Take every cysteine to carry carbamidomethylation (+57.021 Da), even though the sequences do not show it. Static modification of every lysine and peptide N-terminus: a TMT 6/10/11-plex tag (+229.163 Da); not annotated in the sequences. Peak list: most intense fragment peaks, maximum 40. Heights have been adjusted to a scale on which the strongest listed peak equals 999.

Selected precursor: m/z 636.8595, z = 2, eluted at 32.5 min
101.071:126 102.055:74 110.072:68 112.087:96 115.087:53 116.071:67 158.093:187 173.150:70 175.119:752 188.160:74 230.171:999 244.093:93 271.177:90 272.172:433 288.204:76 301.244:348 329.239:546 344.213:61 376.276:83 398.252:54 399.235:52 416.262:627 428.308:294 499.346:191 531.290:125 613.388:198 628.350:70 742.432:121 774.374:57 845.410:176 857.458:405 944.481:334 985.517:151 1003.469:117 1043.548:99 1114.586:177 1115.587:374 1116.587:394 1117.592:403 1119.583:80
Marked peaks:
175.119,y1
288.204,y2
416.262,y3
531.290,y4
774.374,y6
845.410,y7
944.481,y8
329.239,b1
428.308,b2
499.346,b3
613.388,b4
742.432,b5
857.458,b6
985.517,b7
158.093,y1-NH3
271.177,y2-NH3
398.252,y3-H2O
399.235,y3-NH3
301.244,a1
628.350,parent-NH3²⁺
244.093,NE internal
101.071,immonium Q
102.055,immonium E
112.087,immonium R-NH3
230.171,intact tag
Potential peptides:
1. VVANEDQIR, almost certain
Modified residues: only the fixed ones
Formula: C51[13C]4H94N15[15N]O18
Calculated mass: 1271.7037 Da
Precursor mass error: +0.6 ppm
Share of listed intensity explained: 71%
Backbone bonds with an ion: 8 of 8
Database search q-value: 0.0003
Source protein: EMILIN-1 (LOC100707680, I3J5A2)
Precursor neutral mass: 1271.704 Da

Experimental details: The sample comes from Oreochromis niloticus niloticus. Sample details: fraction: 5. Proteins were digested with trypsin. Spectra were recorded on Q Exactive using HCD fragmentation.